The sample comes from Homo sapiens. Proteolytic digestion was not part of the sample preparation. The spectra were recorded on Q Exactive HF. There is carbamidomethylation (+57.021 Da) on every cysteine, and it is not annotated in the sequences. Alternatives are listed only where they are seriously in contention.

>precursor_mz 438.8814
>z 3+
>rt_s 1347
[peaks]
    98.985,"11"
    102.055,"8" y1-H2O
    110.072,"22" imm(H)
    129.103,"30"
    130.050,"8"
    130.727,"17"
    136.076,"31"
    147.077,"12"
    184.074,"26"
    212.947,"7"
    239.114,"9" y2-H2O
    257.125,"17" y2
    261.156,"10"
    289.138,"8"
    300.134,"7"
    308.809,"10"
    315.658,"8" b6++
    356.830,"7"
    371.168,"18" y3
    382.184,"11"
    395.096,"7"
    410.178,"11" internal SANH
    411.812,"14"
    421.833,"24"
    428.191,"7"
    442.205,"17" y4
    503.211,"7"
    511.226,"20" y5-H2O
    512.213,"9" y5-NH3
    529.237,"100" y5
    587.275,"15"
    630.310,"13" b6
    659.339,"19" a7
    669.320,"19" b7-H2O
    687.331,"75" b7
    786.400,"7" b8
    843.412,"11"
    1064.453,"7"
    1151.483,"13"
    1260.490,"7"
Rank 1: KIDSEGGVSANHT (confident)
Mods: none
Chemical formula: C53H87N17O22
Theoretical neutral mass: 1313.6212 Da
Precursor error: +0.9 ppm
Share of listed intensity explained: 55%
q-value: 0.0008
Source protein: Peroxisomal multifunctional enzyme type 2 (HSD17B4, P51659)
Protein positions: 301-313
Measured neutral mass: 1313.622 Da
Order not shown by the fragments: K1-G6, H12-T13